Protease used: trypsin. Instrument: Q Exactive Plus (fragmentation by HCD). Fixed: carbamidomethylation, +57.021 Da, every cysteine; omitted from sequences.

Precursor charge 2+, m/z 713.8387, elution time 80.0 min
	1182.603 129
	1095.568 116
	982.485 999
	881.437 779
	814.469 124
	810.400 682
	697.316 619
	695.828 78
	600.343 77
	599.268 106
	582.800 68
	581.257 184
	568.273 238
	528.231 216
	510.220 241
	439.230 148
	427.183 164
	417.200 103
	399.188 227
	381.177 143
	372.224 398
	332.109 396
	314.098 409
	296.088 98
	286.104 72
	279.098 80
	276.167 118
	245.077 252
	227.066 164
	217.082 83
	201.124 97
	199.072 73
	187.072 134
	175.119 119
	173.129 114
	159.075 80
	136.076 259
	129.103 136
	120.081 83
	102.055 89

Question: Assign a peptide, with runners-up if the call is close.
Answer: EDSLTALEEYTR (0.99)

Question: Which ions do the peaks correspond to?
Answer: y1 (175.119); y2 (276.167); y3 (439.230); y4 (568.273); y5 (697.316); y6 (810.400); y7 (881.437); y8 (982.485); y9 (1095.568); y10 (1182.603); b2 (245.077); b3 (332.109); y10-18(2+) (582.800); b2-18 (227.066); b3-18 (314.098); b4-18 (427.183); b5-18 (528.231); b6-18 (599.268); a1 (102.055); a2 (217.082); int SL-28 (173.129); int SL (201.124); int DSLT (417.200); Imm-Y (136.076)

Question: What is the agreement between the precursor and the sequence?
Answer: Theory gives m/z 713.8385; the error is then +0.3 ppm.

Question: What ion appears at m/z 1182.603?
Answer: m/z 1182.603 is assigned as y10, that is, the last 10 residues (SLTALEEYTR), charge 1+.

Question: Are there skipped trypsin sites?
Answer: None present.

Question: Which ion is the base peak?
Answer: The ion y8 accounts for m/z 982.485: the last 8 residues (TALEEYTR), charge 1+.